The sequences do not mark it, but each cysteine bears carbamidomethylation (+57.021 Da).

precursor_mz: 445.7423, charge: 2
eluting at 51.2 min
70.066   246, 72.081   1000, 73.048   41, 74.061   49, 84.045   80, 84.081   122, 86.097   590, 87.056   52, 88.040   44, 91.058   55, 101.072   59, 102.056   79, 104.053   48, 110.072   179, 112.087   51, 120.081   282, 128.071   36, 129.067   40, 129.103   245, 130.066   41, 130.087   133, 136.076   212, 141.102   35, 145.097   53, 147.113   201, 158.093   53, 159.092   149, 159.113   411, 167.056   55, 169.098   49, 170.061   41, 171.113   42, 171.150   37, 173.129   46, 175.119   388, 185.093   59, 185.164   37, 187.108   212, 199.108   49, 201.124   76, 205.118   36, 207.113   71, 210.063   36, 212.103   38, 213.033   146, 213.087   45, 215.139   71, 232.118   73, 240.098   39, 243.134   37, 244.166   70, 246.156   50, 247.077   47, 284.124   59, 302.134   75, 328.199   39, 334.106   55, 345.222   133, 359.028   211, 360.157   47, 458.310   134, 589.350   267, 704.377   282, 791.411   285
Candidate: VSDMIVAR
Conf.: 99%
Mods: none | Elemental formula: C37H67N11O12S | Precursor mass error: +1.0 ppm | Explained intensity: 54% | Bond coverage: 7 of 7 | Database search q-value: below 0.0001 | Protein's organism: Caenorhabditis elegans | Order taken from the database: none
Explained peaks: 72.081 = imm V | 86.097 = imm L/I | 88.040 = imm D | 104.053 = imm M | 112.087 = imm R-NH3 | 158.093 = y1-NH3+ | 159.113 = a2+ | 169.098 = b2-H2O+ | 171.113 = int(VA) | 175.119 = y1+ | 187.108 = b2+ | 246.156 = y2+ | 247.077 = int(DM) | 284.124 = b3-H2O+ | 302.134 = b3+ | 328.199 = y3-NH3+ | 334.106 = int(SDM) | 345.222 = y3+ | 360.157 = int(DMI) | 458.310 = y4+ | 589.350 = y5+ | 704.377 = y6+ | 791.411 = y7+

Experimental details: The study covers Caenorhabditis elegans and Homo sapiens. Protease: trypsin. The spectra come from Q Exactive HF, and fragmentation was by HCD.